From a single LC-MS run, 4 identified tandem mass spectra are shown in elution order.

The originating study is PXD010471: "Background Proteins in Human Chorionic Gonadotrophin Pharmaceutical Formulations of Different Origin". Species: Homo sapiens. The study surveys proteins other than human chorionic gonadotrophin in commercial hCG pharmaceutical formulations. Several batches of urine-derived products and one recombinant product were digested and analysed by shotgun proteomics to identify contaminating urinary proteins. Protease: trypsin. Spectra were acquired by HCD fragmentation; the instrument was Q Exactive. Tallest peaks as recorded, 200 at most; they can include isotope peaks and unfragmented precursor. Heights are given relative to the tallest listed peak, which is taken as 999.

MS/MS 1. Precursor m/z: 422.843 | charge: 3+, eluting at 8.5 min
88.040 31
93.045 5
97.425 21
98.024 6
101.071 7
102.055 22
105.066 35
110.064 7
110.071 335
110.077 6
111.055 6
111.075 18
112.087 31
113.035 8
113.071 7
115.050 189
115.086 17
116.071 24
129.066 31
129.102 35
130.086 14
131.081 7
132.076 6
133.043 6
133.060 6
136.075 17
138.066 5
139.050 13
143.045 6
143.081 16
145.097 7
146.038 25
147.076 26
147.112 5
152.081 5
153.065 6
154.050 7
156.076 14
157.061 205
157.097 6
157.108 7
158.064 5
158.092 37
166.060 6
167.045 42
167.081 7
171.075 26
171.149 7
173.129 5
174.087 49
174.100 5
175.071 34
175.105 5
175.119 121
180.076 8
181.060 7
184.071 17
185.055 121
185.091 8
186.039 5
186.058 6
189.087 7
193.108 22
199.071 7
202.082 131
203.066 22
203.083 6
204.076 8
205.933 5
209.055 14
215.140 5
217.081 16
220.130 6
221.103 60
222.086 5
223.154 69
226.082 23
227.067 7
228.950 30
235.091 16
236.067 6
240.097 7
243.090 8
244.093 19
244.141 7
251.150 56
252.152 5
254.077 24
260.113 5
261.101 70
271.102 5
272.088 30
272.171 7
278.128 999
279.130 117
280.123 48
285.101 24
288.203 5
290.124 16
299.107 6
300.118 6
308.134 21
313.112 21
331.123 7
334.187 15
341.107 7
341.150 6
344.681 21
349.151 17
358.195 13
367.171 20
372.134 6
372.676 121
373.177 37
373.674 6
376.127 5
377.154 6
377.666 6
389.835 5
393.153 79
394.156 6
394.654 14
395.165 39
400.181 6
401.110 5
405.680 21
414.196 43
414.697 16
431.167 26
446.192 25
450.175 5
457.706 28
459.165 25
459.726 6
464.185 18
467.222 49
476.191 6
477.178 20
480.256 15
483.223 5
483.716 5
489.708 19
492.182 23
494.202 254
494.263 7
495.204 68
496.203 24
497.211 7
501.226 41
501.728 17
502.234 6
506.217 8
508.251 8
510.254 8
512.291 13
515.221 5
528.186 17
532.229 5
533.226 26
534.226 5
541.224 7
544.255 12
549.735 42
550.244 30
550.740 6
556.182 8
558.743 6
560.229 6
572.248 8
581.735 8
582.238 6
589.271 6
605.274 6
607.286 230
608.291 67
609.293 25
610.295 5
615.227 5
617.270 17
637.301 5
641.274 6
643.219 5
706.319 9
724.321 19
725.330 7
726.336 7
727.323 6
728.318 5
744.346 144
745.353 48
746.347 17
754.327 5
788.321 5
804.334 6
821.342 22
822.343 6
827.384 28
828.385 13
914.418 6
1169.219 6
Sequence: SNSSM[Oxidation]HITDCR
P(correct): 0.99
Lower-ranked matches: none in contention
Elemental formula: C47H79N17O20S2; Share of listed intensity explained: 69%; Bonds covered: 9 of 10
Annotation:
ion	m/z
y1+	175.119
y2+	278.128
y3+	393.153
y4+	494.202
y5+	607.286
y6+	744.346
y6++	372.676
y7++	446.192
y8++	489.708
y9++	533.226
b2+	202.082
y1-H2O+	157.108
y1-NH3+	158.092
y2-NH3+	261.101
y3-NH3+	376.127
y4-H2O+	476.191
y4-NH3+	477.178
y5-H2O+	589.271
y6-NH3+	727.323
y7-CH4SO+	827.384
y7-CH4SO++	414.196
y8-CH4SO+	914.418
y9-CH4SO++	501.226
y10-NH3++	581.735
b2-H2O+	184.071
b2-NH3+	185.055
b3-H2O+	271.102
b3-NH3+	272.088
b6-NH3+	643.219
a2+	174.087
internal SS-CO	147.076
internal SS-H2O	157.061
internal SS	175.071
internal TD-CO	189.087
internal TD-H2O	199.071
internal IT	215.140
internal TD	217.081
internal HI-CO	223.154
internal HI	251.150
internal M[Oxidation]H	285.101
internal SM[Oxidation]H	372.134
internal SSM[Oxidation]H	459.165
internal HITD	467.222
Imm-D	88.040
Imm-H	110.071
Imm-R-NH3	112.087
Imm-H iso1	111.075
internal SS-H2O iso1	158.064
b2-NH3+ iso1	186.058
b2+ iso1	203.083
internal HI iso1	252.152
y2+ iso1	279.130
y6++ iso1	373.177
y3+ iso1	394.156
y7-CH4SO++ iso1	414.697
y4+ iso1	495.204
y4+ iso2	496.203
y4+ iso3	497.211
y9-CH4SO++ iso1	501.728
y9-CH4SO++ iso2	502.234
y10-NH3++ iso1	582.238
y5+ iso1	608.291
y5+ iso2	609.293
y5+ iso3	610.295
y6+ iso1	745.353
y7-CH4SO+ iso1	828.385

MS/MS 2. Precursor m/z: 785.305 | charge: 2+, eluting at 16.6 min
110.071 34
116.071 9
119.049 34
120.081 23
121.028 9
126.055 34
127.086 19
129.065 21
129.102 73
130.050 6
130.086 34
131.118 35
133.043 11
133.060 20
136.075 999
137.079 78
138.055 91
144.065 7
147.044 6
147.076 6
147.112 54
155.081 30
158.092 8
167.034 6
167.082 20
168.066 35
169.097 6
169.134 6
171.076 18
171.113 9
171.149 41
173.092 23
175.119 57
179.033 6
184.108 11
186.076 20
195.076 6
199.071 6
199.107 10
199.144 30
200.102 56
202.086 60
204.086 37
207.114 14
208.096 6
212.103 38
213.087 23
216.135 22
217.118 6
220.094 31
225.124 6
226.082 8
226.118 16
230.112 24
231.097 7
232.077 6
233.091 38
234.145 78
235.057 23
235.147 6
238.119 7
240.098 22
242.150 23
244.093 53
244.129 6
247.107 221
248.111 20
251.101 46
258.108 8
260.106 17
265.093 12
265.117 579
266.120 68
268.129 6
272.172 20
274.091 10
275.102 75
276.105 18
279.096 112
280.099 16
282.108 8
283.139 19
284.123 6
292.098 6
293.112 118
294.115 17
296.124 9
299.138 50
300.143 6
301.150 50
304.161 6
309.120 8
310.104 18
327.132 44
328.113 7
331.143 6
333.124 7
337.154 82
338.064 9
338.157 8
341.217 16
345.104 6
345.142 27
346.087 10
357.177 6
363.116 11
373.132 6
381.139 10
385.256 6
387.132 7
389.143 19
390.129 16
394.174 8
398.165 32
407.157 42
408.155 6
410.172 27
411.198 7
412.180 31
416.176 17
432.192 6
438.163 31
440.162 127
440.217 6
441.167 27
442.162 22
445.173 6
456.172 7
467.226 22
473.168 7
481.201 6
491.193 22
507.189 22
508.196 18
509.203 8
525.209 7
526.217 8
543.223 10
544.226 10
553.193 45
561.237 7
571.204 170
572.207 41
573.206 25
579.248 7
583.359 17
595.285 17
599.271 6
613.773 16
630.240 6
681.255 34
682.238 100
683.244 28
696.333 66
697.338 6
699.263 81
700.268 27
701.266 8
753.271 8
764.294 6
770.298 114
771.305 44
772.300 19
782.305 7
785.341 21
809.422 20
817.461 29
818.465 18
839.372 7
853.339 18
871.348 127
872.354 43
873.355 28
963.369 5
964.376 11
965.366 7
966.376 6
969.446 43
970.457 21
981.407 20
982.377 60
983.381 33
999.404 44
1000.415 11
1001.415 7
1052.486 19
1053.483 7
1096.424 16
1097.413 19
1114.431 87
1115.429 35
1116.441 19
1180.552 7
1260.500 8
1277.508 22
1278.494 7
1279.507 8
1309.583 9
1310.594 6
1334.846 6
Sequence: EYYDQTAQMCCSK
P(correct): 0.99
Lower-ranked matches: none in contention
Elemental formula: C64H96N16O24S3; Share of listed intensity explained: 68%; Bonds covered: 11 of 12
Annotation:
ion	m/z
y1+	147.112
y2+	234.145
y3+	337.154
y4+	440.162
y7+	770.298
y10+	1114.431
b2+	293.112
b3+	456.172
b4+	571.204
b5+	699.263
b7+	871.348
b8+	999.404
y1-H2O+	129.102
y1-NH3+	130.086
y2-H2O+	216.135
y2-NH3+	217.118
y7-NH3+	753.271
y10-H2O+	1096.424
y10-NH3+	1097.413
y11-H2O++	630.240
b2-H2O+	275.102
b3-H2O+	438.163
b4-H2O+	553.193
b5-H2O+	681.255
b5-NH3+	682.238
b6-H2O+	782.305
b7-H2O+	853.339
b8-NH3+	982.377
a2+	265.117
internal TA-H2O	155.081
internal TA	173.092
internal AQ	200.102
internal QT-H2O	212.103
internal QT	230.112
internal MC	235.057
internal DQ	244.093
internal YD-CO	251.101
internal QM	260.106
internal YD	279.096
internal QTA-H2O	283.139
internal YY-CO	299.138
internal QTA	301.150
internal YY	327.132
internal AQM	331.143
internal MCC	338.064
internal DQT	345.142
internal QMC	363.116
internal YDQ	407.157
internal DQTA	416.176
internal TAQM	432.192
internal YYD	442.162
Imm-Y	136.075
Imm-Y iso1	137.079
y2+ iso1	235.147
a2+ iso1	266.120
b2-H2O+ iso1	276.105
internal YD iso1	280.099
b2+ iso1	294.115
internal YY-CO iso1	300.143
y3+ iso1	338.157
y4+ iso1	441.167
b4+ iso1	572.207
b4+ iso2	573.206
b5-NH3+ iso1	683.244
b5+ iso1	700.268
b5+ iso2	701.266
y7+ iso1	771.305
b7+ iso1	872.354
b7+ iso2	873.355
b8-NH3+ iso1	983.381
b8+ iso1	1000.415
b8+ iso2	1001.415
y10+ iso1	1115.429
y10+ iso2	1116.441

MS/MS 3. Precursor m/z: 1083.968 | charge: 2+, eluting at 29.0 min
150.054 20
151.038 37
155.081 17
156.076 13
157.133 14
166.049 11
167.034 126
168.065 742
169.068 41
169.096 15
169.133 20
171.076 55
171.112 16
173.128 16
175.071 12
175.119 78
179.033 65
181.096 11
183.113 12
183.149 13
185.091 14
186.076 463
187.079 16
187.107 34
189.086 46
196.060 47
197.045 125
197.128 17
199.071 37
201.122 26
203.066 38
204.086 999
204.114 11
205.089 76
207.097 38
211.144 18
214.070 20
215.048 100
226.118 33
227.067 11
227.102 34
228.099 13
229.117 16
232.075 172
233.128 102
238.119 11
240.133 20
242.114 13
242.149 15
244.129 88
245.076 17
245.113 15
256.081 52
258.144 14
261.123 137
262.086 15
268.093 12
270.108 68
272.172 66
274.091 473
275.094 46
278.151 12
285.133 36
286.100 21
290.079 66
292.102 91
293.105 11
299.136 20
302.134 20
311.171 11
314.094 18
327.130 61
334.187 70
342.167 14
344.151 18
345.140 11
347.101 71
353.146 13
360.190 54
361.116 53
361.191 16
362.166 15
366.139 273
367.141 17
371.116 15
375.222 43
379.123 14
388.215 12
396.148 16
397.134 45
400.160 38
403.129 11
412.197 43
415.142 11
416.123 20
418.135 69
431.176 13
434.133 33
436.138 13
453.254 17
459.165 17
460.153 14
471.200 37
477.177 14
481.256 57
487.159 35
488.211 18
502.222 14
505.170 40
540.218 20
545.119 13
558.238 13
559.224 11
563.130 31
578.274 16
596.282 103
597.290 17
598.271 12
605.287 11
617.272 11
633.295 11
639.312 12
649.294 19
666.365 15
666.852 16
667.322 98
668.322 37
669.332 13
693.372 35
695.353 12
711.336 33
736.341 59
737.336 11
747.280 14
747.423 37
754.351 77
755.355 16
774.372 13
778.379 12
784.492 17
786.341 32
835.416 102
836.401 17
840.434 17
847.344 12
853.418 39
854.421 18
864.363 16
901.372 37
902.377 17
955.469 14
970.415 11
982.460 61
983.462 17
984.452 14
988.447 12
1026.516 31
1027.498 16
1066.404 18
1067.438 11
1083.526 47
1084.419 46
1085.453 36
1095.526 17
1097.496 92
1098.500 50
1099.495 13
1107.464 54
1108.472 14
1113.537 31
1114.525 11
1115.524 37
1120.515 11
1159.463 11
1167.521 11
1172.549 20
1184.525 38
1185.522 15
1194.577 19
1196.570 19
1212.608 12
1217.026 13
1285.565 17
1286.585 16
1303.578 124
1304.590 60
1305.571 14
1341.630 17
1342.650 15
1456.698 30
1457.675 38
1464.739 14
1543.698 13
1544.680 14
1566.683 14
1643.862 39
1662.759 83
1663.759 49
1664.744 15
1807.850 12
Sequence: AC[Carbamidomethyl]EGSPYVPVHFDASVEDST
P(correct): 0.85
Lower-ranked matches: none in contention
Elemental formula: C93H135N23O35S; Share of listed intensity explained: 10%; Bonds covered: 7 of 19
Annotation:
ion	m/z
y2+	207.097
y10+	1107.464
y12+	1303.578
y15+	1662.759
b2+	232.075
b3+	361.116
b4+	418.135
b5+	505.170
y2-H2O+	189.086
y12-H2O+	1285.565
b5-H2O+	487.159
b7-H2O+	747.280
a5+	477.177
y10+ iso1	1108.472
y12+ iso1	1304.590
y15+ iso1	1663.759

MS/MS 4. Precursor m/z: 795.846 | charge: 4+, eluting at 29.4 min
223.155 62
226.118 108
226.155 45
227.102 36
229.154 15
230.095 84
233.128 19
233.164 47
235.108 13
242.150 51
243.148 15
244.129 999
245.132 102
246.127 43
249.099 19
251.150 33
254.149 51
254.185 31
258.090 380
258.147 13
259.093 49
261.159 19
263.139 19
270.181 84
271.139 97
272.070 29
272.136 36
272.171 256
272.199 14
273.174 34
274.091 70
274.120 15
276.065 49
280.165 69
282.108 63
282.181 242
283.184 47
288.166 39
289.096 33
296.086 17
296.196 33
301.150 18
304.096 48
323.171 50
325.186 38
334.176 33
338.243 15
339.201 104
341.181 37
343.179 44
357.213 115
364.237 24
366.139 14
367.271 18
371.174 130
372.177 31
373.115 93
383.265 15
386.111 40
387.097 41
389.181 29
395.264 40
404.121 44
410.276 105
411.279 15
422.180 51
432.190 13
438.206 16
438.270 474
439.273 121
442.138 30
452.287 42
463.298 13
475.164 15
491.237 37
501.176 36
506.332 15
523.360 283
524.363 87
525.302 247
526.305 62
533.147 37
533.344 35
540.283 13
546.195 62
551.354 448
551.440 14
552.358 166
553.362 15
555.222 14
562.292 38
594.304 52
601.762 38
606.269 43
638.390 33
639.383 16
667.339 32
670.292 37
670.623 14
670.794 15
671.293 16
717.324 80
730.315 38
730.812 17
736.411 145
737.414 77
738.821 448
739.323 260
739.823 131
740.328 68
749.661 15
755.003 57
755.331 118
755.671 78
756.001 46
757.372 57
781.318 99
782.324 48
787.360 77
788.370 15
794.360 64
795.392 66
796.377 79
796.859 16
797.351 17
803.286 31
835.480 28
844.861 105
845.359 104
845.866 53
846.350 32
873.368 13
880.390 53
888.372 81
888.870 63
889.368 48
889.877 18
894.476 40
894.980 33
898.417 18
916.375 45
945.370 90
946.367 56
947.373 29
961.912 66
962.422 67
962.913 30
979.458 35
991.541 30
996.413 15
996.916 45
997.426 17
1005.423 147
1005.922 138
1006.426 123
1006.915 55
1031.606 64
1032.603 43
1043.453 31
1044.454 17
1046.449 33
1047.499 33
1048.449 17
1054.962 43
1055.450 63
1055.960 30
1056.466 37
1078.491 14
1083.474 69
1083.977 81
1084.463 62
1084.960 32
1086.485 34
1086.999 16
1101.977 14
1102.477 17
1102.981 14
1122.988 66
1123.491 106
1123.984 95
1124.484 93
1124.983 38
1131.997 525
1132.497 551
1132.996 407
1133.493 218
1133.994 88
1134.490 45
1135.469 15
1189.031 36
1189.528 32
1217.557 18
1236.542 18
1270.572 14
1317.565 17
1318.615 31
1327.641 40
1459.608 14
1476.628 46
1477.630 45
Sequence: AAQC[Carbamidomethyl]DPC[Carbamidomethyl]IPGVSFSPDHHTRPHC[Carbamidomethyl]ESC[Carbamidomethyl]R via the M+2 peak
P(correct): 0.99
Lower-ranked matches: none in contention
Elemental formula: C129H196N44O43S4; Share of listed intensity explained: 47%; Bonds covered: 15 of 26
Annotation:
ion	m/z
y3+	422.180
y7+	945.370
y9++	601.762
y10++	670.292
y11+	1476.628
y11++	738.821
y13++	844.861
y14++	888.372
y15++	961.912
y16++	1005.423
y17++	1054.962
y18++	1083.474
y19++	1131.997
y19+++	755.003
b3+	271.139
b5+	546.195
b7+	803.286
b8+	916.375
y11-NH3+	1459.608
y11-NH3++	730.315
y16-H2O++	996.413
y16-NH3++	996.916
y17-NH3++	1046.449
y19-H2O++	1122.988
y19-NH3++	1123.491
a3+	243.148
internal GVS-H2O	226.118
internal GVS	244.129
internal PGV	254.149
internal VSF	334.176
internal PGVS	341.181
internal PC[Carbamidomethyl]I	371.174
internal C[Carbamidomethyl]DP	373.115
internal QC[Carbamidomethyl]D	404.121
internal AQC[Carbamidomethyl]D	475.164
internal QC[Carbamidomethyl]DP	501.176
internal C[Carbamidomethyl]DPC[Carbamidomethyl]	533.147
internal GVS iso1	245.132
internal PC[Carbamidomethyl]I iso1	372.177
y10++ iso1	670.794
y10++ iso2	671.293
y11-NH3++ iso1	730.812
y11++ iso1	739.323
y11++ iso2	739.823
y11++ iso3	740.328
y13++ iso1	845.359
y13++ iso2	845.866
y14++ iso1	888.870
y14++ iso2	889.368
y14++ iso3	889.877
y7+ iso1	946.367
y7+ iso2	947.373
y15++ iso1	962.422
y16-NH3++ iso1	997.426
y16++ iso1	1005.922
y16++ iso2	1006.426
y18++ iso1	1083.977
y19-NH3++ iso1	1123.984
y19-NH3++ iso2	1124.484
y19-NH3++ iso3	1124.983
y19++ iso1	1132.497
y19++ iso2	1132.996
y19++ iso3	1133.493
y11+ iso1	1477.630